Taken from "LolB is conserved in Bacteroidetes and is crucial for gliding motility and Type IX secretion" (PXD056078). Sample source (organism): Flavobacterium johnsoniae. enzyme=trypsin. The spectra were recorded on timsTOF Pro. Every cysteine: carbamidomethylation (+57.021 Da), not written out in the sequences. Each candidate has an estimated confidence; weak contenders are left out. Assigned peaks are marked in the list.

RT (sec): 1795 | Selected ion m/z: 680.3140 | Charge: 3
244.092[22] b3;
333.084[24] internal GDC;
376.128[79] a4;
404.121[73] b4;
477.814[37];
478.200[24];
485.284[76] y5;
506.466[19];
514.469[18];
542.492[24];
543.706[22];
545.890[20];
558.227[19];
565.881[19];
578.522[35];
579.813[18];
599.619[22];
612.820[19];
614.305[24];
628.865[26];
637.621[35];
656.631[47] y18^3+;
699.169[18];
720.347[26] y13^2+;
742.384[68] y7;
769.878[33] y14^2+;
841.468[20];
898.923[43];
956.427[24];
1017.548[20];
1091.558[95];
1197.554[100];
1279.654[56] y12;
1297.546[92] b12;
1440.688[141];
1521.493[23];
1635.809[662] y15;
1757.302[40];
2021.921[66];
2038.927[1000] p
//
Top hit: AGDCPVCGMHLVQEPAAAR
ID confidence: strong
PTMs: only the fixed ones
Calculated monoisotopic mass: 2037.9183 Da
Precursor mass error: +0.9 ppm
Cleavages seen: 8 of 18
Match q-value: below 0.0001
Stretches of unproven order: G2-D3, G8-V12, Q13-E14, P15-R19